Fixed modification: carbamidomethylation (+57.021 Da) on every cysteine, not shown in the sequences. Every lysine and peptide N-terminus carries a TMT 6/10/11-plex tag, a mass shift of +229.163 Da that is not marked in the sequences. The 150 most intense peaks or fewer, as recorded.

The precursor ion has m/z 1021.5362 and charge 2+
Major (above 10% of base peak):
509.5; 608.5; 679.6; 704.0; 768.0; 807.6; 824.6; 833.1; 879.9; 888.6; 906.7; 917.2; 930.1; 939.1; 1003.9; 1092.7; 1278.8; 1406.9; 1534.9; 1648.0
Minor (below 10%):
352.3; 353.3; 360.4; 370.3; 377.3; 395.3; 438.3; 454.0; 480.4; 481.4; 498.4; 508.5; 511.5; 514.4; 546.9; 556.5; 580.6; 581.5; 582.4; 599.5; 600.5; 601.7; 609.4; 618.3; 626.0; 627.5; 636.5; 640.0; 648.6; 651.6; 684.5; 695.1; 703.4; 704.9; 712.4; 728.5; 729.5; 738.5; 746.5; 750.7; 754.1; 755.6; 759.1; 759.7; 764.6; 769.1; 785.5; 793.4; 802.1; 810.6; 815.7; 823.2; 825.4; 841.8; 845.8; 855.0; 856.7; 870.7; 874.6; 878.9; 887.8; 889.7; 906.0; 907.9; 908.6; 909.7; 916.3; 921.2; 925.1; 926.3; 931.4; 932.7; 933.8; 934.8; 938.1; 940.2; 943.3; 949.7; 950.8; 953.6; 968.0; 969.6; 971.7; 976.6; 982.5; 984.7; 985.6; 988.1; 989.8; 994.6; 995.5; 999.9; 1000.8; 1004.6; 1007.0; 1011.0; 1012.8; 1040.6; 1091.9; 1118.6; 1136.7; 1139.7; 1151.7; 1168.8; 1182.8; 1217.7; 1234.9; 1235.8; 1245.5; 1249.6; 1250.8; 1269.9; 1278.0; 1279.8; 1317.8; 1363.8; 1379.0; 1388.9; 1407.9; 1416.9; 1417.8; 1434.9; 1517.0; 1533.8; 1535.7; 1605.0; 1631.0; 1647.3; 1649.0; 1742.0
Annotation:
636.5	y5
764.6	y6
1235.8	y10
1363.8	y11
1434.9	y12
1742.0	y15
438.3	b2
509.5	b3
608.5	b4
679.6	b5
807.6	b6
906.7	b7
1092.7	b9
1278.8	b10
1406.9	b11
704.0	b11²⁺
1534.9	b12
768.0	b12²⁺
1648.0	b13
824.6	b13²⁺
939.1	b15²⁺
377.3	y3-H2O
746.5	y6-H2O
932.7	y7-H2O
1118.6	y9-H2O
930.1	b15-H2O²⁺
1250.8	a10
888.6	b7-H2O or b14²⁺
1012.8	precursor-H2O²⁺
609.4	b4 13C
933.8	y7-H2O 13C
1279.8	b10 13C
1407.9	b11 13C
1535.7	b12 13C
1649.0	b13 13C
Likeliest peptide: AHAVAQVDAWQQLQTF (99%)
Modifications: only the fixed ones
Precursor error: -0.3 ppm
Explained intensity: 67%
Backbone bonds with an ion: 13 of 15
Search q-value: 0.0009
Source protein: Acyl-coenzyme A thioesterase 2, mitochondrial (Acot2, Q9QYR9)
Location: 429-444
Measured neutral mass: 2041.058 Da
Termini: one end was not made by the enzyme

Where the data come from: Origin (species): Mus musculus. The sample: strain: Diversity Outbred; material: heart; mixed in run: 10 mice of ages 6, 12 and 18 months, both sexes. Protease used: trypsin. Acquired on Orbitrap Fusion with CID. MS2 resolution: low (0.5 m/z tolerance).